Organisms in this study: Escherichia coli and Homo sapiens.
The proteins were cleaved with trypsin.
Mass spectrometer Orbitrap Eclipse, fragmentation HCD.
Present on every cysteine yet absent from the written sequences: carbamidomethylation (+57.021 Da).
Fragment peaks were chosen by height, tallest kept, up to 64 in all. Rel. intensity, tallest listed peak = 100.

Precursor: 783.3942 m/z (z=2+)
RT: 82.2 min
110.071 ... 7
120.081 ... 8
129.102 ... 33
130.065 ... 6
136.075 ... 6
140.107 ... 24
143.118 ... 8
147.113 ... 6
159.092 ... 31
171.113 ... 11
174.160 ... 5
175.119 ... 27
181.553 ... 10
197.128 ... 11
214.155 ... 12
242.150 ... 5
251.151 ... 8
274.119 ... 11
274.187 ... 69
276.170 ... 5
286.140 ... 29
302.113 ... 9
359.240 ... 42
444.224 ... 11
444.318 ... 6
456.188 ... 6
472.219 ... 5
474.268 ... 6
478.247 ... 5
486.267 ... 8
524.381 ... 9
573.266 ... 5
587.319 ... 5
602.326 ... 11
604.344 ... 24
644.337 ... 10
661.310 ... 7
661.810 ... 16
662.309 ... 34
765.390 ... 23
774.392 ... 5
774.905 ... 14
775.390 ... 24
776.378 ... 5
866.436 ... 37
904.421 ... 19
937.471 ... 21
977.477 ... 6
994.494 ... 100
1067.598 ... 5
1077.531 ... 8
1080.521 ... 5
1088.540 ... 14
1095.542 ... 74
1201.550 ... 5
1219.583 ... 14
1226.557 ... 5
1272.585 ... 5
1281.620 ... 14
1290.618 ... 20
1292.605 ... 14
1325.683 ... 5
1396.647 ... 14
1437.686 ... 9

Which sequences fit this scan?
#1 KFAMK(prop)EMGTPDVR (confidence 90%)

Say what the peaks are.
175.119 y1, 274.187 y2, 486.267 y4, 587.319 y5, 644.337 y6, 904.421 y8, 1088.540 y9, 1219.583 y10, 1290.618 y11, 1437.686 y12, 276.170 b2, 478.247 b4, 1080.521 b9, 1292.605 b11, 774.392 precursor-H2O²⁺, 120.081 F immonium

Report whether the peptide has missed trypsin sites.
It contains 1, located after K1.

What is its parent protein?
Large ribosomal subunit protein eL31 (RPL31, P62899, Homo sapiens), residues 51 to 63.

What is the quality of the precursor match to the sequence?
The calculated m/z comes out at 783.3944, for an error of -0.2 ppm.